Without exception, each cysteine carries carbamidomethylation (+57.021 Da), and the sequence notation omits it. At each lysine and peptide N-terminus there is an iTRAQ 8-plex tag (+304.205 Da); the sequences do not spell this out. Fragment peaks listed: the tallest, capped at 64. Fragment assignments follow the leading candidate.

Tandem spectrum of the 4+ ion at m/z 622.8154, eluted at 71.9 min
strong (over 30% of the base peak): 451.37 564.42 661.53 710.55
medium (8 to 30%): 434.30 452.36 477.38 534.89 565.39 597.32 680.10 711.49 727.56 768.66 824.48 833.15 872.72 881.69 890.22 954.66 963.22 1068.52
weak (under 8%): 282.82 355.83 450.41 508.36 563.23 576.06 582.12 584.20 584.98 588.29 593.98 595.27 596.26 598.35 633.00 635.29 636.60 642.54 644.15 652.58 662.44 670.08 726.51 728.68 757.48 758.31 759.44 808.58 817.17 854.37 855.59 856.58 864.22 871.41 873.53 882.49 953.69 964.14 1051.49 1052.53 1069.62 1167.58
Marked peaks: {"451.37": "y1 +K", "564.42": "y2 +L", "282.82": "y2 2+", "727.56": "y3 +Y", "856.58": "y4 +E", "661.53": "y8 2+", "768.66": "y10 2+ +DV", "833.15": "y11 2+ +E", "890.22": "y12 2+ +N", "434.30": "b1 +E", "597.32": "b2 +Y", "824.48": "b4 +LN", "477.38": "b5 2+ +E", "1068.52": "b6 +D", "534.89": "b6 2+", "1167.58": "b7 +V", "963.22": "b13 2+", "1051.49": "b6-NH3", "872.72": "b12-H2O 2+", "881.69": "b12 2+ or y12-NH3 2+", "452.36": "y1 13C", "565.39": "y2 13C", "598.35": "b2 13C", "728.68": "y3 13C", "1052.53": "b6-NH3 13C", "1069.62": "b6 13C"}
Top hit: EYLNEDVNGFM[+15.9949]EYLK
How sure: 99%
Theoretical neutral mass: 2487.2453 Da | Precursor error: -5.1 ppm | Intensity explained: 66% | Bond coverage: 11 of 14 | Protein: Zinc finger CCHC domain-containing protein 9 (Zcchc9, Q5XII6) | Order not shown by the fragments: N8-M11

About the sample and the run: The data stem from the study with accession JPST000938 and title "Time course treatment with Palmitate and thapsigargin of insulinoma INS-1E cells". This one is from Rattus rattus. Conditions of this sample: material: INS-1E insulinoma cells; strain: INS-1E. Proteolysis was carried out with trypsin. These are CID spectra acquired on LTQ Orbitrap Velos. Fragment m/z values are accurate only to about 0.5.